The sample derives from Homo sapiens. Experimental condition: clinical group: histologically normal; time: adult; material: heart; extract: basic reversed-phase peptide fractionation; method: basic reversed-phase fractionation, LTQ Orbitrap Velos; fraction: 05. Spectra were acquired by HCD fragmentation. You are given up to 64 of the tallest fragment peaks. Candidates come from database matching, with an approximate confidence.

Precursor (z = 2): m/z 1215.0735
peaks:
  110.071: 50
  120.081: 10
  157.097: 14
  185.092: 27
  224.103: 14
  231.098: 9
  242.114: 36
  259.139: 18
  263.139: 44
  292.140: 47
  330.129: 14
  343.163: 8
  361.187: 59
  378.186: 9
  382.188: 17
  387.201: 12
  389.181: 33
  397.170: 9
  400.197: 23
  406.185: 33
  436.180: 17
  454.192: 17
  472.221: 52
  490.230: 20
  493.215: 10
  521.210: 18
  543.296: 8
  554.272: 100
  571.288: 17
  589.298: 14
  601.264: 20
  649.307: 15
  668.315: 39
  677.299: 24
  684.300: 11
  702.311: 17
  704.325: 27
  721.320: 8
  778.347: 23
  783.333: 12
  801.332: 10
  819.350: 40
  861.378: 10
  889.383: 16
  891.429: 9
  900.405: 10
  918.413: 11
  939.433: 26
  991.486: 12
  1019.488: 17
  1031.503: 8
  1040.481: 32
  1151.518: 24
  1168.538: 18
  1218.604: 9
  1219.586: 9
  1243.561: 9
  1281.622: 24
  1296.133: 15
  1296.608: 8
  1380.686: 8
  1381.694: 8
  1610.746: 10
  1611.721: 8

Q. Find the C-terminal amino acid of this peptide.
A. F = phenylalanine.

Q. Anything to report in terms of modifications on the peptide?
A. Modifications to report: none.

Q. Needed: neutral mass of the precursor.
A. Multiplying (m/z − 1.00728) by 2 gives a neutral mass of 2428.132 Da.

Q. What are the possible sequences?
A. ETPSGFTVDDVIQTGVDNPGHPF
Estimated probability: 99%

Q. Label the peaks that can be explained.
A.
mz,ion
110.07,H immonium
120.08,F immonium
224.10,int PSG-H2O
231.10,b2
242.11,int PSG
263.14,y2
292.14,int PGH
330.13,int VDD
343.16,int TPSG
382.19,y3-H2O
389.18,int PSGF
397.17,b4-H2O
400.20,y3
406.19,int NPGH
454.19,b5-H2O
490.23,int PSGFT
554.27,y5
589.30,int PSGFTV
601.26,b6-H2O
668.32,y6
702.31,b7-H2O
939.43,y9
1040.48,y10
1151.52,y11-NH3
1168.54,y11
1281.62,y12
1380.69,y13
1381.69,y13+i
1610.75,y15

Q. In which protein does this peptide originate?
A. Creatine kinase M-type (CKM, P06732), residues 46 to 68.

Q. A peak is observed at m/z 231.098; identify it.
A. For m/z 231.098, the assignment is b2: the first 2 residues (ET), charge 1+.